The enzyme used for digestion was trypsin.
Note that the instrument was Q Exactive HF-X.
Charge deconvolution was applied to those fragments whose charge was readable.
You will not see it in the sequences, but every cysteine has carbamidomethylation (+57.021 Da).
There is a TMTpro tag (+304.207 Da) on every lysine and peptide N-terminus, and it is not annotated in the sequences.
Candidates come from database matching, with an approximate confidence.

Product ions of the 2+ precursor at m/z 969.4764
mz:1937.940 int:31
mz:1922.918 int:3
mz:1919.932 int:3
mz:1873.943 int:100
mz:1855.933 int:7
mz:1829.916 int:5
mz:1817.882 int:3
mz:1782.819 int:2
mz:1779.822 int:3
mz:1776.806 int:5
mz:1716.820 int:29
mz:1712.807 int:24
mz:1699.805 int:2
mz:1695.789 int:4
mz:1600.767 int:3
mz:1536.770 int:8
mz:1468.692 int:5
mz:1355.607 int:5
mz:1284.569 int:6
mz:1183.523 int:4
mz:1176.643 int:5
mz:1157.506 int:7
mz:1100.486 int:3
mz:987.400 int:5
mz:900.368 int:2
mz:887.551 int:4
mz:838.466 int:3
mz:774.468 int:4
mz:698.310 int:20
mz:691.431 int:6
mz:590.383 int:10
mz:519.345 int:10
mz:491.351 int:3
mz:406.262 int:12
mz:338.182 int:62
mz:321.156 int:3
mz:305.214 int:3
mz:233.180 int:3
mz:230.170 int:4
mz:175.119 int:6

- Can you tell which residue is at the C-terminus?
  R, that is, arginine.

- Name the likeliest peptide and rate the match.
  TLATM(ox)ISSDTSGDYR
How sure: 0.99

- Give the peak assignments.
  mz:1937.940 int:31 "precursor"
mz:1922.918 int:3 "none"
mz:1919.932 int:3 "none"
mz:1873.943 int:100 "none"
mz:1855.933 int:7 "none"
mz:1829.916 int:5 "none"
mz:1817.882 int:3 "none"
mz:1782.819 int:2 "none"
mz:1779.822 int:3 "none"
mz:1776.806 int:5 "none"
mz:1716.820 int:29 "none"
mz:1712.807 int:24 "none"
mz:1699.805 int:2 "none"
mz:1695.789 int:4 "none"
mz:1600.767 int:3 "b13"
mz:1536.770 int:8 "b13-CH4SO"
mz:1468.692 int:5 "y14-CH4SO"
mz:1355.607 int:5 "y13-CH4SO"
mz:1284.569 int:6 "y12-CH4SO"
mz:1183.523 int:4 "y11-CH4SO"
mz:1176.643 int:5 "b9-CH4SO"
mz:1157.506 int:7 "none"
mz:1100.486 int:3 "y10"
mz:987.400 int:5 "y9"
mz:900.368 int:2 "y8"
mz:887.551 int:4 "b6-CH4SO"
mz:838.466 int:3 "b5"
mz:774.468 int:4 "b5-CH4SO"
mz:698.310 int:20 "y6"
mz:691.431 int:6 "b4"
mz:590.383 int:10 "b3"
mz:519.345 int:10 "b2"
mz:491.351 int:3 "a2"
mz:406.262 int:12 "b1"
mz:338.182 int:62 "y2"
mz:321.156 int:3 "y2-NH3"
mz:305.214 int:3 "whole tag"
mz:233.180 int:3 "none"
mz:230.170 int:4 "none"
mz:175.119 int:6 "y1"

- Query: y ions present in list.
  y1, y2, y6, y8, y9 and y10.

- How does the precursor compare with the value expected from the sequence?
  The theoretical m/z is 969.4759, which gives an error of +0.5 ppm.

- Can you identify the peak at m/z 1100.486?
  What appears at m/z 1100.486 is y10, namely the last 10 residues (ISSDTSGDYR), charge 1+.

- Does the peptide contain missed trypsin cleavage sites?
  No.